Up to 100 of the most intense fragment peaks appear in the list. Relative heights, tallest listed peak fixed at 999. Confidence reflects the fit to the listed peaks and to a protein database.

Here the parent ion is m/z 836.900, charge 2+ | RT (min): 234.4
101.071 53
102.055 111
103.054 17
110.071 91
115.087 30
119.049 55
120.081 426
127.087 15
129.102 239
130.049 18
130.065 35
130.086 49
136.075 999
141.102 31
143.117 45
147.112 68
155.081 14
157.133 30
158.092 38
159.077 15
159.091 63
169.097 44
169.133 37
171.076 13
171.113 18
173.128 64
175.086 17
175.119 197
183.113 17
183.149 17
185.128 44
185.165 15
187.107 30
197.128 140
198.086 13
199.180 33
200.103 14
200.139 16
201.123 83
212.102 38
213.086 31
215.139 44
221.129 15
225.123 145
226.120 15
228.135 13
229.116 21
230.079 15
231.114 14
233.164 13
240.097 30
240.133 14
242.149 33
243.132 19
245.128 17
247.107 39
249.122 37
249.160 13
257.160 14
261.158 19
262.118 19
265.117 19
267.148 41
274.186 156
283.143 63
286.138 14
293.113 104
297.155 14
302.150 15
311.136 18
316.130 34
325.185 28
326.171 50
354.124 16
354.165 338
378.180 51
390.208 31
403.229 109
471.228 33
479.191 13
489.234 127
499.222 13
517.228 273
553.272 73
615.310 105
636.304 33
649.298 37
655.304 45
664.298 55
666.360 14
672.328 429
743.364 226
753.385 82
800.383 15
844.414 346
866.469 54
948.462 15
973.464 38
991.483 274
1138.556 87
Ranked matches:
#1 Q(deam)LEYFFTAGPDEVR (confidence 0.98)
Mods: deamidation on Q1
Chemical formula: C77H109N17O25
Observed mass: 1671.785 Da
Order not fixed by the main ion series: Q1-L2, E3-Y4, P10-D11
Fragment ions:
- imm(Y), 136.075
- y6, 672.328
- imm(F), 120.081
- y8, 844.414
- b3-H2O, 354.165
- y9, 991.483
- b4-H2O, 517.228
- y7, 743.364
- y1, 175.119
- y2, 274.186
- b2-H2O, 225.123
- a1, 102.055
- y3, 403.229
- y5, 615.310
- internal EY, 293.113
- y10, 1138.556
- internal EV-CO, 201.123
- internal YF-CO, 283.143
- b5-H2O, 664.298
- y6-NH3, 655.304
- a2, 215.139
- y9-H2O, 973.464
- y1-NH3, 158.092
- internal FT, 249.122
- internal PD, 213.086
- internal EV, 229.116
- internal EY-CO, 265.117
- b2, 243.132
- internal YF, 311.136
- internal AGP, 226.120
- internal GP-CO, 127.087
- internal FT-CO, 221.129
- internal FT-H2O, 231.114
- internal GP, 155.081
- y2-NH3, 257.160

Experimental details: The sample was taken from Homo sapiens. Experimental condition: material: primary fibroblasts; treatment: interleukin 1-beta; extract: cytoplasmic fraction; method: Q Exactive, data-dependent, label-free. Fragmentation mode: HCD.